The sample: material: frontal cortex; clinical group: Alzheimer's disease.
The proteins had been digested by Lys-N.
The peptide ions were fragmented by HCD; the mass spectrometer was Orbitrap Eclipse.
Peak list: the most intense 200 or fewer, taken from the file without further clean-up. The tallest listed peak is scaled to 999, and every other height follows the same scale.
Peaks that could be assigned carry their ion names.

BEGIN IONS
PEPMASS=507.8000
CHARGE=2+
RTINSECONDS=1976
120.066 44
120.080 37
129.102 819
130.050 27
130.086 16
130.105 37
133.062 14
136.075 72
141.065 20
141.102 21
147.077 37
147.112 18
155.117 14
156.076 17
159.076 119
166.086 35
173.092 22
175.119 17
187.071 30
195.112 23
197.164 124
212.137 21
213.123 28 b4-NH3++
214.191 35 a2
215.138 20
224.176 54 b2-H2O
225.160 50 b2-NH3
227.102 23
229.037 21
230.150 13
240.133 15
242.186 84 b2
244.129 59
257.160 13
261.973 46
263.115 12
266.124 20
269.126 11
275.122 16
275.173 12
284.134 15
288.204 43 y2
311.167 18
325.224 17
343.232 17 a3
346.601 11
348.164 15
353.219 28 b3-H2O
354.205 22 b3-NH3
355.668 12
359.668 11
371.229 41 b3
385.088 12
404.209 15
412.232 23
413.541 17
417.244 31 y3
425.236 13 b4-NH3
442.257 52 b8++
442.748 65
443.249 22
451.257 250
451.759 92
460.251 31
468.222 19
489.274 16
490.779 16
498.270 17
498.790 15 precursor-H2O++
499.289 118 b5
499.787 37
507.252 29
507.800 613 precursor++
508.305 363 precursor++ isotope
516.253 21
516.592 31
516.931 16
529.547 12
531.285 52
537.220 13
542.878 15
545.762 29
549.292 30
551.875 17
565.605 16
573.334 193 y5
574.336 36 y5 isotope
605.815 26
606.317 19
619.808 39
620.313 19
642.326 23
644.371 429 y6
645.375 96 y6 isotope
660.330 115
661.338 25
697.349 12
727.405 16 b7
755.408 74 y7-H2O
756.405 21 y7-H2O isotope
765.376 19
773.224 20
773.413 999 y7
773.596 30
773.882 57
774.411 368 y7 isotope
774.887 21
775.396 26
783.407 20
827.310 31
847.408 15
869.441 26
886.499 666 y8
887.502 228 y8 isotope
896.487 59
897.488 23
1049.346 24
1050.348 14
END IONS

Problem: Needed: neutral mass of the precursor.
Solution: 1013.585 Da, where the mass equals 2 times (m/z − 1.00728).

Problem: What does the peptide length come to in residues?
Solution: Number of residues: 9.

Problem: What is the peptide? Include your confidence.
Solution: KLEAGVERI, probability 99%

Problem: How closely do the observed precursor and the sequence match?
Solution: The theoretical value, m/z 507.8007, yields a relative error of -1.5 ppm.

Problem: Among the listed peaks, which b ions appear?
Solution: b2, b3, b5, b7 and b8.